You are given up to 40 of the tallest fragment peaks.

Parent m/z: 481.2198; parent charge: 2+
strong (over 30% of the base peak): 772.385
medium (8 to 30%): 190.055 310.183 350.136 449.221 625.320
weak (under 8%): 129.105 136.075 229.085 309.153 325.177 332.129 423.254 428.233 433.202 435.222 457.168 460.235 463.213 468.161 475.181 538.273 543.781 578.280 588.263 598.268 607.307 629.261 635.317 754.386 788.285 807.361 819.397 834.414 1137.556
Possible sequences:
1. [+42.0106]-M[+15.9949]FSYIDK (confidence 45%)
Observed mass: 960.425 Da
Assignments: 136.075 -> imm(Y), 190.055 -> b1, 449.221 -> parent-CH4SO^2, 607.307 -> y5-H2O, 625.320 -> y5, 754.386 -> y6-H2O, 772.385 -> y6

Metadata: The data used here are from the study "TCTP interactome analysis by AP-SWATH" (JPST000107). Sample: Homo sapiens. Enzyme: trypsin. Instrument used: TripleTOF 5600.